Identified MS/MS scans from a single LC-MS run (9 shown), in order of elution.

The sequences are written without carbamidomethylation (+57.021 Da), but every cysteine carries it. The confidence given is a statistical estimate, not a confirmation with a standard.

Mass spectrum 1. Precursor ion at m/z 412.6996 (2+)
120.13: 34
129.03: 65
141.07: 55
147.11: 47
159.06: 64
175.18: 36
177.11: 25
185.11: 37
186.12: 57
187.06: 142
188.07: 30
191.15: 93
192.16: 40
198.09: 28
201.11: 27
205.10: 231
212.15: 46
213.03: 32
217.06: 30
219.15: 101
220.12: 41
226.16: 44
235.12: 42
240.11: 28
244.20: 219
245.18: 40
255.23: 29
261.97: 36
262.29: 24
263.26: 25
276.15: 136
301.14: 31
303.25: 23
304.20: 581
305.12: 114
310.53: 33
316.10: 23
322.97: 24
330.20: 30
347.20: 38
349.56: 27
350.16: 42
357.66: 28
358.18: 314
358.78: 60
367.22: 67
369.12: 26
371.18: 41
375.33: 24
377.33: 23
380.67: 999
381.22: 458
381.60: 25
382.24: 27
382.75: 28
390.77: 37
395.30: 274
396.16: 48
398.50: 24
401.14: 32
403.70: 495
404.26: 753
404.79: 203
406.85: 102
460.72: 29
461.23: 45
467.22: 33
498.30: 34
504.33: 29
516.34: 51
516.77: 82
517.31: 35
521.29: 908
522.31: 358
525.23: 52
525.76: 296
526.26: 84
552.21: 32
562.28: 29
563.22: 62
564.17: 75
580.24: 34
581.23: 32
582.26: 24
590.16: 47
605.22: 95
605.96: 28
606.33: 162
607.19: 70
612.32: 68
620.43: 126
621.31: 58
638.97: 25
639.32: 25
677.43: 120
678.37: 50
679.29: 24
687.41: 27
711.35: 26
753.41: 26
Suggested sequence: M(ox)GVYNPK - near certain, 99%
Mods: oxidation on M1
Calculated mass: 823.3898 Da
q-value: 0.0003
Measured neutral mass: 823.385 Da
Assignments: 120.13 [a1] | 147.11 [y1] | 177.11 [a2] | 187.06 [b2-H2O] | 205.10 [b2] | 226.16 [y2-H2O] | 244.20 [y2] | 276.15 [a3] | 304.20 [b3] | 358.18 [y3] | 403.70 [precursor-H2O++] | 467.22 [b4] | 521.29 [y4] | 522.31 [y4 iso1] | 563.22 [b5-H2O] | 620.43 [y5] | 621.31 [y5 iso1] | 677.43 [y6]

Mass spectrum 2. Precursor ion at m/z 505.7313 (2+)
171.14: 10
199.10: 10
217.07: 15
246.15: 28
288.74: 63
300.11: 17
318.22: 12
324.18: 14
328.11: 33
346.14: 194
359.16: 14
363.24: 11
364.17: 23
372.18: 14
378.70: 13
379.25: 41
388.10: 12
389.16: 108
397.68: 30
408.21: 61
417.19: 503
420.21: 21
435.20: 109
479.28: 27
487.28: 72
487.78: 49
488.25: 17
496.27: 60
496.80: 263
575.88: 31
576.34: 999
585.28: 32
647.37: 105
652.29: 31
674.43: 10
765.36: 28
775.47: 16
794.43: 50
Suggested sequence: ESFAPAGM(ox)GK - near certain, 99%
Mods: oxidation on M8
Calculated mass: 1009.4539 Da
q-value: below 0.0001
Measured neutral mass: 1009.448 Da
Assignments: 288.74 [y6++] | 346.14 [b3-H2O] | 364.17 [b3] | 397.68 [y8++] | 408.21 [y4] | 417.19 [b4-H2O] | 435.20 [b4] | 479.28 [y5] | 496.80 [precursor-H2O++] | 576.34 [y6] | 585.28 [b6-H2O] | 647.37 [y7] | 794.43 [y8]

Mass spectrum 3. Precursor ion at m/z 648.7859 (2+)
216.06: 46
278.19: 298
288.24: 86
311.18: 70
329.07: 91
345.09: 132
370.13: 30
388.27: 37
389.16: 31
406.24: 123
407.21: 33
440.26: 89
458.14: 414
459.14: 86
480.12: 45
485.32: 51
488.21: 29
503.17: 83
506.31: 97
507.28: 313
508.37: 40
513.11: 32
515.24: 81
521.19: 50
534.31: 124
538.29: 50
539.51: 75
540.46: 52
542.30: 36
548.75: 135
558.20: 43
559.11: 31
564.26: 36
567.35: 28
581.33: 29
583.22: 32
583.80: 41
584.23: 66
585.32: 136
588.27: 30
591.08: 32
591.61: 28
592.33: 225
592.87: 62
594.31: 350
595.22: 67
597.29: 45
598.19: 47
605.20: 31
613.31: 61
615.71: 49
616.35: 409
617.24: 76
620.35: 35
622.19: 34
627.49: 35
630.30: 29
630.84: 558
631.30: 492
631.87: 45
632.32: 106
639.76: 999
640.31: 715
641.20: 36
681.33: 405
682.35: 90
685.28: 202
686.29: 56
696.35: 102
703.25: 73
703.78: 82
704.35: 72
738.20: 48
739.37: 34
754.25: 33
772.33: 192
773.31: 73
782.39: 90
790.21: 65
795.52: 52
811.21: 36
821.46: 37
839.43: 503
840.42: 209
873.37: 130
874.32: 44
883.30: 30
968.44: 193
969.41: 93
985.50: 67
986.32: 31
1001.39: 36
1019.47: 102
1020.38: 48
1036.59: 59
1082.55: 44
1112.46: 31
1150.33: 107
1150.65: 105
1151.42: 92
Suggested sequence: (ac)-ASQEGTSSTQMK - near certain, 99%
Mods: acetylation on the N-terminus
Calculated mass: 1295.5663 Da
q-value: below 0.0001
Measured neutral mass: 1295.557 Da
Assignments: 278.19 [y2] | 311.18 [b3-H2O] | 329.07 [b3] | 388.27 [y3-H2O] | 406.24 [y3] | 407.21 [y3 iso1] | 440.26 [b4-H2O] | 458.14 [b4] | 459.14 [b4 iso1] | 507.28 [y4] | 508.37 [y4 iso1] | 515.24 [b5] | 548.75 [y10++] | 588.27 [a6] | 592.33 [y11++] | 594.31 [y5] | 595.22 [y5 iso1] | 598.19 [b6-H2O] | 616.35 [b6] | 617.24 [b6 iso1] | 639.76 [precursor-H2O++] | 681.33 [y6] | 682.35 [y6 iso1] | 685.28 [b7-H2O] | 703.25 [b7] | 772.33 [b8-H2O] | 782.39 [y7] | 821.46 [y8-H2O] | 839.43 [y8] | 840.42 [y8 iso1] | 873.37 [b9-H2O] | 968.44 [y9] | 969.41 [y9 iso1] | 1001.39 [b10-H2O] | 1019.47 [b10] | 1020.38 [b10 iso1]

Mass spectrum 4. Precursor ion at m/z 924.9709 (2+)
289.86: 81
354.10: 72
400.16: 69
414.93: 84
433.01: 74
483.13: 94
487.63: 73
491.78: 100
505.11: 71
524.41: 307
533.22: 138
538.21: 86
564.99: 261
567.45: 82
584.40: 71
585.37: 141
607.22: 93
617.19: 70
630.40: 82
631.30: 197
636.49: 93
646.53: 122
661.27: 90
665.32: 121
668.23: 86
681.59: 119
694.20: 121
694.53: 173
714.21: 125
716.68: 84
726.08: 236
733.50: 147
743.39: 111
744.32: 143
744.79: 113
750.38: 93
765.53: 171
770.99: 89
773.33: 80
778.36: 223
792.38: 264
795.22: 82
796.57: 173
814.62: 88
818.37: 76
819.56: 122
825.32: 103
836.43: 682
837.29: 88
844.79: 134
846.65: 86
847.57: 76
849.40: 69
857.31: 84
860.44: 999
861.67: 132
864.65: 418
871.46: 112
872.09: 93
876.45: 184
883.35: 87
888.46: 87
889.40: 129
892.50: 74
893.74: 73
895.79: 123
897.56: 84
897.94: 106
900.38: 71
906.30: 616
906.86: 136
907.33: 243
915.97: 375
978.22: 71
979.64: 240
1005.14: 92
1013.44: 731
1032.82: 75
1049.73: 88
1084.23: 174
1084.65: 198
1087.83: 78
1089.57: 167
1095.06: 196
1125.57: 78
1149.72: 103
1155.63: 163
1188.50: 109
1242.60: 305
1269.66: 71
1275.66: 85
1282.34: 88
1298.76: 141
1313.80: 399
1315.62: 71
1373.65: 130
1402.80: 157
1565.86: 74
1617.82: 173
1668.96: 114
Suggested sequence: VGEIHASAAPATPVQDSAK - near certain, 99%
Mods: none
Calculated mass: 1847.9377 Da
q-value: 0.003
Measured neutral mass: 1847.927 Da
Assignments: 607.22 [b6] | 630.40 [y6-NH3] | 694.53 [b7] | 726.08 [y15++] | 744.32 [y7] | 765.53 [b8] | 818.37 [b9-H2O] | 836.43 [b9] | 837.29 [b9 iso1] | 915.97 [precursor-H2O++] | 1013.44 [y10] | 1084.65 [y11] | 1087.83 [b12-H2O] | 1155.63 [y12] | 1242.60 [y13] | 1313.80 [y14]

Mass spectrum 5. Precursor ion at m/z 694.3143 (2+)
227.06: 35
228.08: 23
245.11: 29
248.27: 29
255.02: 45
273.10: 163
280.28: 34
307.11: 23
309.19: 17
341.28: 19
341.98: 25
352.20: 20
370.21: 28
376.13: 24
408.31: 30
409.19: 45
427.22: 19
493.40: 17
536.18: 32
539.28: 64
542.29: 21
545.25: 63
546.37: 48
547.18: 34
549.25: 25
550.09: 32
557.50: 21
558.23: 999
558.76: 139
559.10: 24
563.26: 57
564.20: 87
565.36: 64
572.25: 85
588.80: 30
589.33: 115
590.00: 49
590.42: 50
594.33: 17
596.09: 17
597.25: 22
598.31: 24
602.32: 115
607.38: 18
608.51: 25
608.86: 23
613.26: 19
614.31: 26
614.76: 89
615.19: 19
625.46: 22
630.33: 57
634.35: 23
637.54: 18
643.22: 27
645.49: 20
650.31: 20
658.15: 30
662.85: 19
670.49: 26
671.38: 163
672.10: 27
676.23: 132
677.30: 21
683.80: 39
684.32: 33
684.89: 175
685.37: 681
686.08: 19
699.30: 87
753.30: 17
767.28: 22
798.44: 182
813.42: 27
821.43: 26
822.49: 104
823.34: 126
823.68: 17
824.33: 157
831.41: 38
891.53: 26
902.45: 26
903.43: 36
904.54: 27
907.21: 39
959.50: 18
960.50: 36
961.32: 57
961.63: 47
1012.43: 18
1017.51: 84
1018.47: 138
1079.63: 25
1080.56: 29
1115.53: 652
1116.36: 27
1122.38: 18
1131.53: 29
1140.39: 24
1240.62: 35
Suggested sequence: GGGTPGYVCYGATK - near certain, 99%
Mods: only the fixed ones
Calculated mass: 1386.6238 Da
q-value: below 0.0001
Measured neutral mass: 1386.614 Da
Assignments: 245.11 [a4] | 248.27 [y2] | 255.02 [b4-H2O] | 273.10 [b4] | 352.20 [b5-H2O] | 370.21 [b5] | 376.13 [y4] | 409.19 [b6-H2O] | 427.22 [b6] | 539.28 [y5] | 558.23 [y10++] | 572.25 [b7-H2O] | 671.38 [b8-H2O] | 685.37 [precursor-H2O++] | 699.30 [y6] | 798.44 [y7] | 831.41 [b9-H2O] | 1012.43 [b10] | 1018.47 [y9] | 1115.53 [y10] | 1116.36 [y10 iso1] | 1140.39 [b12]

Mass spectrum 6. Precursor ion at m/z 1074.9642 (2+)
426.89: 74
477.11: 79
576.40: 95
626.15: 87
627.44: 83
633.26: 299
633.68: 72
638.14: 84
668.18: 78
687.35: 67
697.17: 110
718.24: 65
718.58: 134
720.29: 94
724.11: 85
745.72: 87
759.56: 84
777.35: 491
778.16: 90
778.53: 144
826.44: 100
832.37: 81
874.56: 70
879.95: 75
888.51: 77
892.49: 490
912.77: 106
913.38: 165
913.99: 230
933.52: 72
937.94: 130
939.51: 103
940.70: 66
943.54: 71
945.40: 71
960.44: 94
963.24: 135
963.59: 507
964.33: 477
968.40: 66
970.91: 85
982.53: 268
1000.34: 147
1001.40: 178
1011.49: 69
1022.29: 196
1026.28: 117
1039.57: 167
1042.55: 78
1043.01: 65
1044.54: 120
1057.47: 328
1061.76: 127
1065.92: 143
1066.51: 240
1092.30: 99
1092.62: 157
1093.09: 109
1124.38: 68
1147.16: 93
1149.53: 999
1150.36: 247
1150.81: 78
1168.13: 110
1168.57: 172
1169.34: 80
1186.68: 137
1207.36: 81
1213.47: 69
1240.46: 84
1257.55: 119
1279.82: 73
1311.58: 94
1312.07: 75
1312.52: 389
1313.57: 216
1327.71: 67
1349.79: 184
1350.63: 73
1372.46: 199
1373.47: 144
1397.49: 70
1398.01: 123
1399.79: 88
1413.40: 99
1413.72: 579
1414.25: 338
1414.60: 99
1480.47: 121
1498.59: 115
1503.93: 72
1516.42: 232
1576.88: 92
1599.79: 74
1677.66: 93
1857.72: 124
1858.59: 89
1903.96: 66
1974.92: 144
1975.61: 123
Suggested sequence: AGLDDTYTYGEADGSGSSGAVR - near certain, 99%
Mods: none
Calculated mass: 2147.9243 Da
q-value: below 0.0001
Measured neutral mass: 2147.914 Da
Assignments: 576.40 [y6] | 633.26 [y7] | 718.24 [b7-H2O] | 720.29 [y8] | 777.35 [y9] | 778.16 [y9 iso1] | 892.49 [y10] | 963.59 [y11] | 982.53 [b9-H2O] | 1000.34 [b9] | 1039.57 [b10-H2O or y21++] | 1057.47 [b10] | 1065.92 [precursor-H2O++] | 1092.62 [y12] | 1149.53 [y13] | 1150.36 [y13 iso1] | 1168.57 [b11-H2O] | 1257.55 [b12] | 1312.52 [y14] | 1313.57 [y14 iso1] | 1372.46 [b13] | 1373.47 [b13 iso1] | 1413.72 [y15] | 1498.59 [b15-H2O] | 1516.42 [b15] | 1576.88 [y16] | 1677.66 [y17] | 1857.72 [b20-H2O] | 1858.59 [b20-H2O iso1] | 1974.92 [b21]

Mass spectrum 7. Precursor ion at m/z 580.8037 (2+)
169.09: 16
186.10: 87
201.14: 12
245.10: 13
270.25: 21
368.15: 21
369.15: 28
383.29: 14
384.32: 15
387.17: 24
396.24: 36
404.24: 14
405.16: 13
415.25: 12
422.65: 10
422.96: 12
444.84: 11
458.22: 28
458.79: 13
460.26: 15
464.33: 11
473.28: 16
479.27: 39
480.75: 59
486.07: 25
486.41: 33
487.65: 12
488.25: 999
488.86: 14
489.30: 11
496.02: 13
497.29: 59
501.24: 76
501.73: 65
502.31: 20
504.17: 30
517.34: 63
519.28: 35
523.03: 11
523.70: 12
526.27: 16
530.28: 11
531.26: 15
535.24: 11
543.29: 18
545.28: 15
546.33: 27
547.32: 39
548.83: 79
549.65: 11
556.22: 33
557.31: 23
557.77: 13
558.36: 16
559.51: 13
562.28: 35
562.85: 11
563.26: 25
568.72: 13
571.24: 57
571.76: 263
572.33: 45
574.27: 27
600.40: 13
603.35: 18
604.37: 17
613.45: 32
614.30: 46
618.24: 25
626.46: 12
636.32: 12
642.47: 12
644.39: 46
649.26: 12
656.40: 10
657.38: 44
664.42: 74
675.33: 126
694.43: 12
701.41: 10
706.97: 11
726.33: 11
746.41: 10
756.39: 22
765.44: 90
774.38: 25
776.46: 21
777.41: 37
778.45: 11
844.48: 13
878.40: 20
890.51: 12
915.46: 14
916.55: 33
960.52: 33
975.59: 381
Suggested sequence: GQPLTFGDVAR - near certain, 99%
Mods: none
Calculated mass: 1159.5986 Da
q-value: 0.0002
Measured neutral mass: 1159.593 Da
Assignments: 186.10 [b2] | 396.24 [b4] | 479.27 [b5-H2O] | 488.25 [y9++] | 497.29 [b5] | 517.34 [y5] | 571.76 [precursor-H2O++] | 644.39 [b6] | 664.42 [y6] | 765.44 [y7] | 975.59 [y9]

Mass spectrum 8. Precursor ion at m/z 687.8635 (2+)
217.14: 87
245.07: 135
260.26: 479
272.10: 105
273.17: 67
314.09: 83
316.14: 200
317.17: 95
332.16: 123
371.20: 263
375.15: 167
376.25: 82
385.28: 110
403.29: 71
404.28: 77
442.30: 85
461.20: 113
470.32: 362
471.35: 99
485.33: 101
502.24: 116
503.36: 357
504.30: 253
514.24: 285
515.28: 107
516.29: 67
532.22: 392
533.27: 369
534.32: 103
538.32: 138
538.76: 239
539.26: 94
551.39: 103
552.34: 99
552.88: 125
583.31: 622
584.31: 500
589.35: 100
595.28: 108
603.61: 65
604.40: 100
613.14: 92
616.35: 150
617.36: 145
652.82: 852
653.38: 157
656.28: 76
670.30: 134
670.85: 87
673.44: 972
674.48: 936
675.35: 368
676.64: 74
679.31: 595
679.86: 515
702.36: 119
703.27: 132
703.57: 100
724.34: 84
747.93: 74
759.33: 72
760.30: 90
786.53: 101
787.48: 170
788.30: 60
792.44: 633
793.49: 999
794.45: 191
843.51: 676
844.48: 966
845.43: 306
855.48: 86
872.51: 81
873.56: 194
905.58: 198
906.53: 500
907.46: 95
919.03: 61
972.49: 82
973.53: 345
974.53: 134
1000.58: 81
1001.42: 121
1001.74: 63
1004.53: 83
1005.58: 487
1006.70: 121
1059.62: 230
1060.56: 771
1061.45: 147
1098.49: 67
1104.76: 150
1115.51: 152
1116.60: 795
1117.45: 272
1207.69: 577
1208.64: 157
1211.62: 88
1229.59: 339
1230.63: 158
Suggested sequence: APFSEGLGLQDIK - near certain, 99%
Mods: none
Calculated mass: 1373.7191 Da
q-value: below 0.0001
Measured neutral mass: 1373.712 Da
Assignments: 260.26 [y2] | 316.14 [b3] | 375.15 [y3 or a4] | 385.28 [b4-H2O] | 403.29 [b4] | 485.33 [y4-H2O] | 503.36 [y4] | 514.24 [b5-H2O] | 515.28 [b5-H2O iso1] | 532.22 [b5] | 589.35 [b6] | 616.35 [y5] | 656.28 [y6-NH3] | 673.44 [y6] | 702.36 [b7] | 759.33 [b8] | 786.53 [y7] | 843.51 [y8] | 872.51 [b9] | 972.49 [y9] | 1000.58 [b10] | 1059.62 [y10] | 1098.49 [b11-NH3] | 1115.51 [b11] | 1211.62 [b12-NH3]

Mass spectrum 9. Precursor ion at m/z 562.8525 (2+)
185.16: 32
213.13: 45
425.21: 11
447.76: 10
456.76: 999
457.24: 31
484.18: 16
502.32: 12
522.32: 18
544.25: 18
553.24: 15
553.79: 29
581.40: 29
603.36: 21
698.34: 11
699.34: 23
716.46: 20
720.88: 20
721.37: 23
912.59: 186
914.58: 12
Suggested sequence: LVPVLTDIVR - very likely, 90%
Mods: none
Calculated mass: 1123.6965 Da
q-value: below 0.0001
Measured neutral mass: 1123.690 Da
Assignments: 185.16 [a2] | 213.13 [b2] | 456.76 [y8++] | 502.32 [y4] | 553.79 [precursor-H2O++] | 603.36 [y5] | 699.34 [y6-NH3] | 721.37 [b7-NH3] | 912.59 [y8]

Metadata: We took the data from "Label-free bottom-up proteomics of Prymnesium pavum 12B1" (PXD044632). The specimen is from Prymnesium parvum. Bottom-up label-free proteomics of the haptophyte alga Prymnesium parvum strain 12B1, aimed at finding tryptic peptides that confirm expression of the putative giant PKZILLA polyketide synthase proteins. One cell pellet was digested and injected three times as technical replicates. The sample: strain: 12B1; material: lyophilized cell pellet; extract: tryptic peptides (urea/SDS lysate). Protease used: trypsin. MS2 spectra: CID, acquired on Orbitrap Fusion. Fragment tolerance: 0.5 m/z.